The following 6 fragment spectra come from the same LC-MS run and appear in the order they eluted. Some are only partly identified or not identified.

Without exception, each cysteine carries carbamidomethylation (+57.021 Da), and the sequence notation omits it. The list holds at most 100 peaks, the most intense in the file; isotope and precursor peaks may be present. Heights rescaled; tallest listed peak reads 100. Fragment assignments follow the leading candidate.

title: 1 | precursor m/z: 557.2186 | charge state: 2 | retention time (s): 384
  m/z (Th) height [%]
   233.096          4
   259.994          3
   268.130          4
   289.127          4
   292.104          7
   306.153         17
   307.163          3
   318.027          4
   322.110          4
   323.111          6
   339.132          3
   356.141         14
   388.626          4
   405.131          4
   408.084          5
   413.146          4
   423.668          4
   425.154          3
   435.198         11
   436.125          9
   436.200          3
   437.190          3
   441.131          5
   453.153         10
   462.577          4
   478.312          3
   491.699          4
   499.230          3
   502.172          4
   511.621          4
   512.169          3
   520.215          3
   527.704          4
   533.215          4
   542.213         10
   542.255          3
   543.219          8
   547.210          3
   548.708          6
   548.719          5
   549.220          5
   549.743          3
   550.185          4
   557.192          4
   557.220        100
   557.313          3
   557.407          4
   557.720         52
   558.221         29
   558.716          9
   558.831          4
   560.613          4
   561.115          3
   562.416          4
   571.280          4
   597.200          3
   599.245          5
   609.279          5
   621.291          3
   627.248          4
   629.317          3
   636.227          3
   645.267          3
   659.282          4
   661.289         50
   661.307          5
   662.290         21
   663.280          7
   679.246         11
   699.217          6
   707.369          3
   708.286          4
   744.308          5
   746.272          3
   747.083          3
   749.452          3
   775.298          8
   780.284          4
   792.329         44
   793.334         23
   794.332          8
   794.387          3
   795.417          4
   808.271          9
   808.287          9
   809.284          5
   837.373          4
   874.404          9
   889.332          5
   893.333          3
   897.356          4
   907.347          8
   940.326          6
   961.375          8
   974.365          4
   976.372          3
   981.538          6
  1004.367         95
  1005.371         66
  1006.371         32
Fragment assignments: y2 +MR (306.153) | y3 +E (435.198) | y5 +PE (661.289) | y6 +M (792.329) | y7 +D (907.347) | y8 +S(-h2o) (976.372) | b3 +HS(-h2o)D (322.110) | b4 +M (453.153) | b6 +PE (679.246) | b7 +E (808.287) | y2-NH3 (289.127) | y4-NH3 (547.210) | y6-NH3 (775.298) | y7-H2O (889.332) | a4 (425.154) | a7 (780.284) | precursor-NH3^2 (548.708) | precursor^2 (557.220) | int. PEE (356.141) | int. S(-h2o)DMP (413.146) | y3 isotope (436.200) | precursor^2 isotope (557.720) | precursor^2 2nd isotope (558.221) | y5 isotope (662.290) | y6 isotope (793.334) | y6 2nd isotope (794.332) | b7 isotope (809.284)
Proposed peptide: HS(-h2o)DMPEEMR (prob. 65%); HSD(-h2o)MPEEMR (prob. 25%)
Localization is not certain.

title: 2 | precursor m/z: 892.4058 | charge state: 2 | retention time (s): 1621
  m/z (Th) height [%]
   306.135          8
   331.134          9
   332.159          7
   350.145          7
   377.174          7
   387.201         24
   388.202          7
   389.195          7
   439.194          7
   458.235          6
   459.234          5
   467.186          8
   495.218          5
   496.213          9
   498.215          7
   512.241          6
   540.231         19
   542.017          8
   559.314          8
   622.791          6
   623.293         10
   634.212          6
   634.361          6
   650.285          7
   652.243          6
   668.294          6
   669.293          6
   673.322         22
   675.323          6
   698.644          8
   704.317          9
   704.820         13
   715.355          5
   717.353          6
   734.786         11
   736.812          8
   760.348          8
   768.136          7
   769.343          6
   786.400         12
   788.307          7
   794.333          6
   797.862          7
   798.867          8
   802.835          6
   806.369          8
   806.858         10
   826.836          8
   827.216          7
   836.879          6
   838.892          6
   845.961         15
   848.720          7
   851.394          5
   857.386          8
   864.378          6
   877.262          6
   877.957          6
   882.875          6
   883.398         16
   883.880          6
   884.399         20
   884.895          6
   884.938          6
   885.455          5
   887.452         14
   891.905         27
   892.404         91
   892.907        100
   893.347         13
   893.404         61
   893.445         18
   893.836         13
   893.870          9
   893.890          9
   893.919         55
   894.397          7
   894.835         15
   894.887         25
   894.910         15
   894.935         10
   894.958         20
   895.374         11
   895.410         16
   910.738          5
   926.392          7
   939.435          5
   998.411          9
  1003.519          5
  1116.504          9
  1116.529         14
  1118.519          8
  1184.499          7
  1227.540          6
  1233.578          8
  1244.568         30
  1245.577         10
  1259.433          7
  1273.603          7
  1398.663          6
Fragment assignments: y3 +PDR (387.201) | y4 +A (458.235) | y6 +NT (673.322) | y7 +L (786.400) | y8 +T (887.452) | y10 +NN(deam) (1116.529) | y11 +Q (1244.568) | y11^2 (622.791) | y12^2 +Y (704.317) | y14^2 +GF (806.369) | b4 (377.174) | b5 +Y (540.231) | b6 +Q (668.294) | b9 +NN(deam)T (998.411) | y11-NH3 (1227.540) | y13-NH3^2 (769.343) | y14-NH3^2 (797.862) | b6-H2O (650.285) | precursor-H2O^2 (883.398) | precursor^2 (892.404) | int. FYQ (439.194) | int. GFYQ (496.213) | y3 isotope (388.202) | y12^2 isotope (704.820) | precursor^2 isotope (892.907) | precursor^2 2nd isotope (893.404) | y11 isotope (1245.577)
Proposed peptide: ATGFYQNN(deam)TLNTAPDR (prob. 85%); ATGFYQN(deam)NTLNTAPDR (prob. 10%)
Localization is not certain.
Theoretical neutral mass: 1782.8173 Da

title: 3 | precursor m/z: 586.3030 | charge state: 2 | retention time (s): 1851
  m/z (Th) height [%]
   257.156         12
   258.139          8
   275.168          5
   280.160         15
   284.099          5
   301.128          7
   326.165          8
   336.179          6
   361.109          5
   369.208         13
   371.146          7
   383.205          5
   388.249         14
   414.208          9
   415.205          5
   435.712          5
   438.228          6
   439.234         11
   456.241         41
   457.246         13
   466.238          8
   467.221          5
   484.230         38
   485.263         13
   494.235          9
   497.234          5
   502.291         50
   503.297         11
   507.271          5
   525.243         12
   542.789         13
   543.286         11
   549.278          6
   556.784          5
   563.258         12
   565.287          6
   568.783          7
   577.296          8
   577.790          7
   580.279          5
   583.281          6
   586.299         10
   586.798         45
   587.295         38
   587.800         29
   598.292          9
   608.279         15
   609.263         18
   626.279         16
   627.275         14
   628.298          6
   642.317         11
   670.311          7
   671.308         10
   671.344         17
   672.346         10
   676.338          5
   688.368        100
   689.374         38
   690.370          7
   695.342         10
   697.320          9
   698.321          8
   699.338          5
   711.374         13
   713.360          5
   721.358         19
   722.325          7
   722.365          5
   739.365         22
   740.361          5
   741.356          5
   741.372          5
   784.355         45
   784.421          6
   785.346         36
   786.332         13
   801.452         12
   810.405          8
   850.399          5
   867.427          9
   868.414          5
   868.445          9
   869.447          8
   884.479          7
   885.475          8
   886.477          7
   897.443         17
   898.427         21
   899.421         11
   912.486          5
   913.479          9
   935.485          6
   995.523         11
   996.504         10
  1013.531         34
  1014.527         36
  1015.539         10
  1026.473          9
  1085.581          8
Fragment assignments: y2 +QK (275.168) | y3 +I (388.249) | y4 +N (502.291) | y5 +W (688.368) | y6 +L (801.452) | y7 +T(-h2o) (884.479) | y8 +E (1013.531) | y8^2 (507.271) | y9^2 +A (542.789) | b4 (371.146) | b5 +L (484.230) | b6 +W (670.311) | b7 +N (784.355) | b8 +I (897.443) | y2-H2O (257.156) | y2-NH3 (258.139) | y4-NH3 (485.263) | y5-NH3 (671.344) | y5-NH3^2 (336.179) | y6-NH3 (784.421) | y8-H2O (995.523) | y8-NH3 (996.504) | a5 (456.241) | a6 (642.317) | a8 (869.447) | precursor-H2O^2 (577.296) | precursor-NH3^2 (577.790) | precursor^2 (586.299) | int. ET(-h2o)L (326.165) | int. T(-h2o)LW (383.205) | int. LWN (414.208) | a5 isotope (457.246) | y4 isotope (503.297) | y9^2 isotope (543.286) | y5-NH3 isotope (672.346) | y5 isotope (689.374) | y7 isotope (885.475) | y7 2nd isotope (886.477) | y8 isotope (1014.527) | y8 2nd isotope (1015.539)
Proposed peptide: SAET(-h2o)LWNIQK (prob. 60%); SAE(-h2o)TLWNIQK (prob. 30%)
Localization is not certain.

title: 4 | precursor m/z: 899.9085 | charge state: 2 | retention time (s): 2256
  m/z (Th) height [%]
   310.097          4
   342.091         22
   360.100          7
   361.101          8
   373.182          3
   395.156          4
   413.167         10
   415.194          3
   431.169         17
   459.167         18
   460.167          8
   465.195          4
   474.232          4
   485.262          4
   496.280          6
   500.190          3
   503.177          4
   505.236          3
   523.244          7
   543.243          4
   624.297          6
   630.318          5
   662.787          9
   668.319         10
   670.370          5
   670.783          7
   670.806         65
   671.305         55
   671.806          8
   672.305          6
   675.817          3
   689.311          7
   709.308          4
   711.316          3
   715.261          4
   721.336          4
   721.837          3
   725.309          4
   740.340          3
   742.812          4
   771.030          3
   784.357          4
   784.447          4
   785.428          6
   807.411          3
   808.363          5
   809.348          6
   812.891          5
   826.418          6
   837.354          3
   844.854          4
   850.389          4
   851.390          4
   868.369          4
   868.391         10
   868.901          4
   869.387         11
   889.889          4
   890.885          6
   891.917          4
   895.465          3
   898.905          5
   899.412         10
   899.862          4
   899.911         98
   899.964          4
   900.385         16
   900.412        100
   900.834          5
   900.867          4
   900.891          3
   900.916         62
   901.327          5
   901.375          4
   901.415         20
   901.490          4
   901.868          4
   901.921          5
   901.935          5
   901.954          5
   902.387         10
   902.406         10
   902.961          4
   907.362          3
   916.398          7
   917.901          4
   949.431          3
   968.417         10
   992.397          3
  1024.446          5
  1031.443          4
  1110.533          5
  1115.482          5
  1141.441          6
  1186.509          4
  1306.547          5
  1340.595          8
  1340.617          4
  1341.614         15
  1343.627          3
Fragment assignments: y7 (850.389) | y9 +FI (1110.533) | y10^2 +H (624.297) | b4 (465.195) | b8 (949.431) | precursor^2 (899.911) | y7 isotope (851.390) | precursor^2 isotope (900.412)
Proposed peptide: SYVN(deam)SHFITAEECLK (prob. 30%)

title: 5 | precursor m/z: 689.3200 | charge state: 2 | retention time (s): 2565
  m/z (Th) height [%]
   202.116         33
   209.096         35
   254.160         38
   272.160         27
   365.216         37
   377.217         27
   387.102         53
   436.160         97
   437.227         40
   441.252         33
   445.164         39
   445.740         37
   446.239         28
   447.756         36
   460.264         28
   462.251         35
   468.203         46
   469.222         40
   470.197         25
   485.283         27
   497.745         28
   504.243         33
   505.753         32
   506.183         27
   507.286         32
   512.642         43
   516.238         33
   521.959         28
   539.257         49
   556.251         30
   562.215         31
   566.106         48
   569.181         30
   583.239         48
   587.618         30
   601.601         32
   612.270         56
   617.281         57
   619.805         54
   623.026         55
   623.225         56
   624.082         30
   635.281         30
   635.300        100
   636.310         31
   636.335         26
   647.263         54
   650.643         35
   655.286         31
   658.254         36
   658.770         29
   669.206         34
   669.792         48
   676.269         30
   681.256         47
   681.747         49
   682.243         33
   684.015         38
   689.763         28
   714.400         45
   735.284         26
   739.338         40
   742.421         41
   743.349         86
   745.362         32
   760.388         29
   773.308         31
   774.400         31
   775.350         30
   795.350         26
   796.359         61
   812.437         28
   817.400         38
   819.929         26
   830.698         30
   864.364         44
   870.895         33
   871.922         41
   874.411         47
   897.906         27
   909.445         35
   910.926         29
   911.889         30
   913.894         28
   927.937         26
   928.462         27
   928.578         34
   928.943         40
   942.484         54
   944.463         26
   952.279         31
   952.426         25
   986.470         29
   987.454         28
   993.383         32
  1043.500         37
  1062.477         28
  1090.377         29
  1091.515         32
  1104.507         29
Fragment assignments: y3 +CAW (436.160) | y6 +PPL (743.349) | y8 +KD (986.470) | b5 (635.300) | b8 +PPL (942.484)
Proposed peptide: EVYKDPPLCAW (prob. 25%)

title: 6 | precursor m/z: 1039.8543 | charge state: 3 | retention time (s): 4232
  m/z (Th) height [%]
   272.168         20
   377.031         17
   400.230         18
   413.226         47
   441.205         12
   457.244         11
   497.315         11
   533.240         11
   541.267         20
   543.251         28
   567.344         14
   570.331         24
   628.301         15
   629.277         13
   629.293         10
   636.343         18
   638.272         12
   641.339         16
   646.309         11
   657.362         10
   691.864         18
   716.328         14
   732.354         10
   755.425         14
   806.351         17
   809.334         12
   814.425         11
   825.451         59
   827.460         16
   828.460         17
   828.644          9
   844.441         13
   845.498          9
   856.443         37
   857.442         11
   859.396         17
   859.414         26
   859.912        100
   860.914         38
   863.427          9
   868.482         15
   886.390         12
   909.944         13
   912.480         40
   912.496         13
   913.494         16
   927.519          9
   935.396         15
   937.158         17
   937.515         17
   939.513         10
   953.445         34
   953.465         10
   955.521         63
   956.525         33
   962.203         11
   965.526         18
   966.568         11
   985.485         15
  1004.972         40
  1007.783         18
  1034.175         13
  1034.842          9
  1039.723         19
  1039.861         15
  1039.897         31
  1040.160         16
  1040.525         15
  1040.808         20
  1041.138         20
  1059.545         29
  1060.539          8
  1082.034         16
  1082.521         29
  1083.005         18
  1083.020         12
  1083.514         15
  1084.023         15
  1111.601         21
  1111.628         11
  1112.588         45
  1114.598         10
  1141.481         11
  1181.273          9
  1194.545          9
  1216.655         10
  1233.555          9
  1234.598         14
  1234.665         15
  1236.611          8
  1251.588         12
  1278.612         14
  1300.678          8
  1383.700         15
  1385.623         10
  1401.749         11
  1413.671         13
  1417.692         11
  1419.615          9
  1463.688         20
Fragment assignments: y2 +PR (272.168) | y3 +Q (400.230) | y4 +G (457.244) | y5 +I (570.331) | y6 +S (657.362) | y8 +PA (825.451) | y8^2 (413.226) | y9 +S (912.496) | y10 +F (1059.545) | y17^2 (859.414) | y18^2 +T (909.944) | y19^2 +S (953.465) | y22^2 +GVT (1082.034) | y25^2 +PLV (1236.611) | b6 (646.309) | b8 +PL (856.443) | b9 +V (955.521) | b11 +GV (1111.628) | b5-H2O (541.267) | b6-H2O (628.301) | b6-NH3 (629.293) | b9-H2O (937.515) | b14-NH3 (1383.700) | a8 (828.460) | precursor-NH3^3 (1034.175) | int. PGTGQ (441.205) | int. PLVGVT (567.344) | b8 isotope (857.442) | b9 isotope (956.525) | y10 isotope (1060.539)
Proposed peptide: ISVMQSPLVGVTSTPGTGQSMFSPASIGQPR (prob. 99%)
Theoretical neutral mass: 3116.5635 Da
Peptide ends: one end was not made by the enzyme

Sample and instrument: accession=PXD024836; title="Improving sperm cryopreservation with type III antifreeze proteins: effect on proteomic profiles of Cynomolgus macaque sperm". Recorded for this sample: organism: Macaca fascicularis; material: sperm. The digest was prepared with trypsin. Measured on timsTOF Pro.